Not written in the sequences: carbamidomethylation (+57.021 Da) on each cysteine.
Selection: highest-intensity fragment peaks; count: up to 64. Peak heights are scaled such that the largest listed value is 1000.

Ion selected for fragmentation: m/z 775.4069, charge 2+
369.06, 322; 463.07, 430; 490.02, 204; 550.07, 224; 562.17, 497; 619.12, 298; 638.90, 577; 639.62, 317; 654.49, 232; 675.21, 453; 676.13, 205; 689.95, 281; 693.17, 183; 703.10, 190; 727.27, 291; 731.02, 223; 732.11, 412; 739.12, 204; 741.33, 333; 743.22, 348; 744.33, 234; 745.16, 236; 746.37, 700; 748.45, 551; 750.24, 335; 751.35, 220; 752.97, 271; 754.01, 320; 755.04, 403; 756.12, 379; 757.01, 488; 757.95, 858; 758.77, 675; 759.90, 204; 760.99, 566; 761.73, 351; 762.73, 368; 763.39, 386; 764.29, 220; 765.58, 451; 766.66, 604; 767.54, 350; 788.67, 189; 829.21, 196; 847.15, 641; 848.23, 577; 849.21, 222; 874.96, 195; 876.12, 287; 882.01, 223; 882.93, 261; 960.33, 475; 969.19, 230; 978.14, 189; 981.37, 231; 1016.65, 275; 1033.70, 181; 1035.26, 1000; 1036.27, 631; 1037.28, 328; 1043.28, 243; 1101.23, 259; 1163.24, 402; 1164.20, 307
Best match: WSLQGMTALVTGGTK (confidence 0.99)
PTMs: none
Mass error: +1.4 ppm
Explained intensity: 32%
Bonds covered: 9 of 14
Explained peaks:
463.07 y5
562.17 y6
675.21 y7
746.37 y8
847.15 y9
978.14 y10
1035.26 y11
1163.24 y12
638.90 y13++
703.10 b6
829.21 y9-H2O
369.06 b3-H2O
766.66 precursor-H2O++
676.13 y7 iso1
1036.27 y11 iso1
1164.20 y12 iso1

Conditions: Proteolysis was carried out with trypsin. Fragmentation was done with CID. MS2 resolution: low (0.5 m/z tolerance).